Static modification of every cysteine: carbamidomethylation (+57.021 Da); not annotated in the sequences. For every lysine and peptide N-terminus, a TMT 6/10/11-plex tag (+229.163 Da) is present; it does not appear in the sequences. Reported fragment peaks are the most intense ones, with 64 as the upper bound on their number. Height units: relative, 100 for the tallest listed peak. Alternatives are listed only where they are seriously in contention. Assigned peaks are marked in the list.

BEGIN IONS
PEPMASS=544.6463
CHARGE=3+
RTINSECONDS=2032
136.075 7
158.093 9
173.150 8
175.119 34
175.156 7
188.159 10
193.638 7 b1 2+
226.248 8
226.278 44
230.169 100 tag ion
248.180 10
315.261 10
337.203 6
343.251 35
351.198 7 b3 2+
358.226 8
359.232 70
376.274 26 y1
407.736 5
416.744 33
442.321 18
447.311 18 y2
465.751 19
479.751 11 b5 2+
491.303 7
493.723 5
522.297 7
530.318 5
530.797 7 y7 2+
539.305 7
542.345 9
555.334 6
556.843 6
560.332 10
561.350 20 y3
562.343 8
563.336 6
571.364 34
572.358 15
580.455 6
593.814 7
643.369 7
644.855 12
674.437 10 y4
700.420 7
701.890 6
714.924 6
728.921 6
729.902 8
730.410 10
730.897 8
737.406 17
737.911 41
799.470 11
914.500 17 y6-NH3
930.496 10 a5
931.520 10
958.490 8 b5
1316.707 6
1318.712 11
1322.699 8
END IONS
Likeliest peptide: RWEQELNAK
Reliability: 99%
Could also be: nothing close
Chemical formula: C67[13C]8H120N18[15N]2O20 | Theoretical neutral mass: 1630.9197 Da | Share of listed intensity explained: 27% | From protein: Histone-lysine N-methyltransferase SUV39H1 (SUV39H1, O43463) | Precursor neutral mass: 1630.917 Da | Residues the ladder does not order: Q4-E5

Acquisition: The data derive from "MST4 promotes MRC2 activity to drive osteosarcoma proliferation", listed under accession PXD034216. organism=Homo sapiens. Conditions of this sample: strain: SaOS-2; material: osteosarcoma cells; tmt mix: MST4 overexpression and empty vector control, three replicates each. Protease for the digest: trypsin. Peptides were fragmented with HCD and the spectra were recorded on Orbitrap Fusion.